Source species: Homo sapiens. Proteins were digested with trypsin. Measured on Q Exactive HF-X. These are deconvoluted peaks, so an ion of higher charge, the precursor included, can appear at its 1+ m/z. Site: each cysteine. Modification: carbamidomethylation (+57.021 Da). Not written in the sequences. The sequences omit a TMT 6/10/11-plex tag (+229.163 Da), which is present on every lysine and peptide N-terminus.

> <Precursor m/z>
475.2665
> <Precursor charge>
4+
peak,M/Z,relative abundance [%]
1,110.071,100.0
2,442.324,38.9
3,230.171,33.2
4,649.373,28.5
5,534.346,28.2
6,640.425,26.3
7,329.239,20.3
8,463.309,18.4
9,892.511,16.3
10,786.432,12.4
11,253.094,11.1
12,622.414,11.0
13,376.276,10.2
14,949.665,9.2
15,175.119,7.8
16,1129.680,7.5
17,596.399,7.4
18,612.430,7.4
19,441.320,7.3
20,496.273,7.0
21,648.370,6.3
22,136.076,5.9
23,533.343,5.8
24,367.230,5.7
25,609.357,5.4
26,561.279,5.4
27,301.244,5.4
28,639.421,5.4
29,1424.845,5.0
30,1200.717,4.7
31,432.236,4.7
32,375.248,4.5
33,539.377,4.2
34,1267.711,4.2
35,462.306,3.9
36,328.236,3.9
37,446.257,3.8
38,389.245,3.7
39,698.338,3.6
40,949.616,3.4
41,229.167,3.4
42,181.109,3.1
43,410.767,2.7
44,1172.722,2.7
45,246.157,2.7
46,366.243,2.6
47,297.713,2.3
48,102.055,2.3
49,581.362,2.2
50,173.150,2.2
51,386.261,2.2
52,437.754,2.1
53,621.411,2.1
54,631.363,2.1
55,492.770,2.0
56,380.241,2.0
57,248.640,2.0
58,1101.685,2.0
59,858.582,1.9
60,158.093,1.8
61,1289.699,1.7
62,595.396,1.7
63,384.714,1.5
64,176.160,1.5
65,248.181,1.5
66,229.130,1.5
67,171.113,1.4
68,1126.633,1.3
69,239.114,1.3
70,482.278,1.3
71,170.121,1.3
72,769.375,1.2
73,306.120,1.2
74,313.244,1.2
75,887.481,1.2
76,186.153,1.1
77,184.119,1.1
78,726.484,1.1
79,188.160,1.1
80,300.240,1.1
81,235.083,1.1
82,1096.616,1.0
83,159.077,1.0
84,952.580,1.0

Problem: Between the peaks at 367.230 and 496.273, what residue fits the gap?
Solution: A gap of 129.043 fits glutamate (E), residue mass 129.043.

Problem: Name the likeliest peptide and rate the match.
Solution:
1. HELYKAHEWAR | 99%

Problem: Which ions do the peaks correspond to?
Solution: y1 175.119 | y2 246.157 | y3 432.236 | y4 561.279 | y5 698.338 | y6 769.375 | y7 1126.633 | y8 1289.699 | b1 367.230 | b1(2+) 184.119 | b2 496.273 | b2(2+) 248.640 | b3 609.357 | b5 1129.680 | b6 1200.717 | y1-17 158.093 | y2-17 229.130 | a3 581.362 | a5 1101.685 | a6 1172.722 | immonium E 102.055 | immonium H 110.071 | immonium Y 136.076 | cleaved tag 230.171

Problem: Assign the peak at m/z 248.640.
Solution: The ion at m/z 248.640 is b2(2+), corresponding to the first 2 residues (HE), charge 2+.

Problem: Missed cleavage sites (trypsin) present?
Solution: Yes, 1; the enzyme did not cut after K5.

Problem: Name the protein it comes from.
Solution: Secernin-1 (SCRN1, Q12765), residues 345 to 355.